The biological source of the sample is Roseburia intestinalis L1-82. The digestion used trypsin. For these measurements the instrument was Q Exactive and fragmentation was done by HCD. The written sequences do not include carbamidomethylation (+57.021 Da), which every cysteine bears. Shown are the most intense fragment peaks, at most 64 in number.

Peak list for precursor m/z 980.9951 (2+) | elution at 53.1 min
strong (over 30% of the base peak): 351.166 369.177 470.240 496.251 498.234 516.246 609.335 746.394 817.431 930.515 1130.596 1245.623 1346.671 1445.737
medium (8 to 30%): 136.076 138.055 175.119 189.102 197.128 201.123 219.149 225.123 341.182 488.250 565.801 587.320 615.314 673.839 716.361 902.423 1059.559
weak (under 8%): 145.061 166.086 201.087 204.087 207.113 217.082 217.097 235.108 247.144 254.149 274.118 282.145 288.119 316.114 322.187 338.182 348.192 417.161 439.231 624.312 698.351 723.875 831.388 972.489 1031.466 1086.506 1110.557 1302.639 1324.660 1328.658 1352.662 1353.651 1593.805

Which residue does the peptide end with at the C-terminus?
R, that is, arginine.

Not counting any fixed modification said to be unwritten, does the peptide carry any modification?
Yes, record cyclisation to pyroglutamate on the N-terminus.

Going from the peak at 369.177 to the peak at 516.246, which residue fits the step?
Observed difference: 147.069. Matching residue: phenylalanine (F). Residue mass: 147.068.

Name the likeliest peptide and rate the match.
  (pyro)-QLGSFVTDAEIAHIGTYR (prob. 0.99)

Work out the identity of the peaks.
1346.67 = y12 | 351.17 = b4-H2O | 498.23 = b5-H2O | 369.18 = b4 | 496.25 = y4 | 817.43 = y7 | 516.25 = b5 | 746.39 = y6 | 1245.62 = y11 | 1130.60 = y10 | 609.34 = y5 | 1445.74 = y13 | 930.52 = y8 | 615.31 = b6 | 1059.56 = y9 | 341.18 = a4 | 175.12 = y1 | 225.12 = b2 | 488.25 = a5 | 716.36 = b7 | 673.84 = y12++ | 197.13 = a2 | 136.08 = Y immonium | 201.12 = int. VT | 902.42 = b9 | 219.15 = int. FV-CO | 565.80 = y10++ | 587.32 = a6 | 1328.66 = y12-H2O | 338.18 = y2 | 417.16 = int. TDAE | 207.11 = b2-H2O | 439.23 = y3 | 282.15 = b3 | 254.15 = a3 | 217.08 = int. TD | 322.19 = int. IAH | 348.19 = int. FVT | 217.10 = int. SF-H2O | 1031.47 = b10 | 698.35 = b7-H2O | 201.09 = int. AE | 145.06 = int. GS | 288.12 = int. TDA | 235.11 = int. SF | 831.39 = b8 | 316.11 = int. DAE | 247.14 = int. FV

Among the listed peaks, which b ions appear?
b2, b3, b4, b5, b6, b7, b8, b9 and b10.

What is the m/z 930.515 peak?
The signal at m/z 930.515 corresponds to y8, namely the last 8 residues (IAHIGTYR), charge 1+.

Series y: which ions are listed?
y1, y2, y3, y4, y5, y6, y7, y8, y9, y10, y11, y12 and y13.